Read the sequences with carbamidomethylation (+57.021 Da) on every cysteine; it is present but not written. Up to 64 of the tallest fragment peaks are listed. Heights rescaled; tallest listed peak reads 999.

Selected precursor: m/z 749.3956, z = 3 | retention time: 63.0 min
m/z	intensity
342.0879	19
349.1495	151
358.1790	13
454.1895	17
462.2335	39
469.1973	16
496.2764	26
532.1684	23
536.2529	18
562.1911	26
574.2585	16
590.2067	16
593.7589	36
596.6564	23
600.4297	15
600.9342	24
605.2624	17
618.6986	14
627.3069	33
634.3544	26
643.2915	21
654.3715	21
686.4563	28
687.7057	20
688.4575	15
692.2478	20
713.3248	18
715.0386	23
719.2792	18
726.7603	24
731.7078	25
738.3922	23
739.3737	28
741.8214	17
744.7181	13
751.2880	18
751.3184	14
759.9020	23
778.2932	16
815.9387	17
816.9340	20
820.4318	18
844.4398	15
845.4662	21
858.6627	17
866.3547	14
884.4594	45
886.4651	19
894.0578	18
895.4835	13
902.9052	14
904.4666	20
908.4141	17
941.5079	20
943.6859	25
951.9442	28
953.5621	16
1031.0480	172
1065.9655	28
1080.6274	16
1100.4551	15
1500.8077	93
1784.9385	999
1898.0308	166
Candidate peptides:
- NAYIPGEGHNLQEHSIVLVR (confidence 0.90)
Mods: none | Calculated mass: 2245.1604 Da | Cleavages seen: 8 of 19 | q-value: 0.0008 | Order not shown by the fragments: N1-A2, E7-H9, N10-L11, Q12-H14, S15-R20
Identified fragments:
686.46	y6
1080.63	y9 +QEH
654.37	y11(2+) +NL
815.94	y14(2+) +EGH
844.44	y15(2+) +G
1784.94	y16 +P
1898.03	y17 +I
1031.05	y18(2+) +Y
687.71	y18(3+)
349.15	b3 +NAY
462.23	b4 +I
884.46	y16-NH3(2+)

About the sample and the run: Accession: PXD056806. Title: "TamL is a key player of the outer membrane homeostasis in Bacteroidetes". Organism of origin: Flavobacterium johnsoniae. Recorded for this sample: medium: CYE medium. Proteolytic enzyme: trypsin. Source instrument: timsTOF Pro.